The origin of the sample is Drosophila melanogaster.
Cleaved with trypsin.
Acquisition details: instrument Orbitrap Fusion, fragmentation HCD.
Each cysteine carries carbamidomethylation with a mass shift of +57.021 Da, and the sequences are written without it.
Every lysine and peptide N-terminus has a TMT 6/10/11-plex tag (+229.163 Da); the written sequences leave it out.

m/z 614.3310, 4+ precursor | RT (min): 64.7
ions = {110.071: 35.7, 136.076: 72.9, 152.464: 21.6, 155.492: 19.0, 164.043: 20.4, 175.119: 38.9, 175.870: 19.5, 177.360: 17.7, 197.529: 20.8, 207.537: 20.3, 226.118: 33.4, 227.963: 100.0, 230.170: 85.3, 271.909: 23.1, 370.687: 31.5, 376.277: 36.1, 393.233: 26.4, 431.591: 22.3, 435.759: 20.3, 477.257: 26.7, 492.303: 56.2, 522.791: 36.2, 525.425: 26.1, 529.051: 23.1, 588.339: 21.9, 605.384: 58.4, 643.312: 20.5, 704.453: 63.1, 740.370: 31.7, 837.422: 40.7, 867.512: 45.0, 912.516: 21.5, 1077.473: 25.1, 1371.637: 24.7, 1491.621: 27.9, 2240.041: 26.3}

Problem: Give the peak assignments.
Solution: 175.119 y1 +R, 643.312 y5, 740.370 y6 +P, 370.687 y6^2, 837.422 y7 +P, 393.233 b1 +Y, 492.303 b2 +V, 605.384 b3 +I, 704.453 b4 +V, 867.512 b5 +Y, 136.076 imm. Y, 230.170 cleaved tag

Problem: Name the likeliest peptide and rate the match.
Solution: YVIVYVQSNPPQPPPQQDR
Posterior probability: 99%
Runners-up: n/a

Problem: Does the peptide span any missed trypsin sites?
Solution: None.

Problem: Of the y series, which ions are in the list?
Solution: y1, y5, y6 and y7.